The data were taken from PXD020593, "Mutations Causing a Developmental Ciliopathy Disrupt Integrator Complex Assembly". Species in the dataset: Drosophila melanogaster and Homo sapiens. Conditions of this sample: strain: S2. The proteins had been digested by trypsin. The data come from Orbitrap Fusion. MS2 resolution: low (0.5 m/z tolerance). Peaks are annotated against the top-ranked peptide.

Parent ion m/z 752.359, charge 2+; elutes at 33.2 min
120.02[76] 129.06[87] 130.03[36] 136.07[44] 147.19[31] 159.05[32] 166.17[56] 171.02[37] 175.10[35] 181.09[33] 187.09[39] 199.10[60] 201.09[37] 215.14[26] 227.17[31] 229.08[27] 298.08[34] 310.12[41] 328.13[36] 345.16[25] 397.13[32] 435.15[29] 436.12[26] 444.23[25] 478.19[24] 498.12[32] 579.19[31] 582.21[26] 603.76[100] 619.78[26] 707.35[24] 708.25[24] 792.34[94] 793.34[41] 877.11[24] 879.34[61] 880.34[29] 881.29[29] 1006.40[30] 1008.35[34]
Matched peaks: 603.76 is y12²⁺, 792.34 is y8, 129.06 is y1-H2O, 120.02 is imm(F), 879.34 is y9, 793.34 is y8+i, 1008.35 is y10, 298.08 is b2, 397.13 is y8²⁺, 159.05 is imm(W), 147.19 is y1, 880.34 is y9+i, 435.15 is y5, 582.21 is y6, 478.19 is b4-H2O
Plausible peptides:
1. [Gln->pyro-Glu]-QWPTESPLFGGSSK (confidence 0.99)
Elemental formula: C69H98N16O22
Matched intensity: 47%
Bonds covered: 7 of 13
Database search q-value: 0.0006
Neutral mass: 1502.703 Da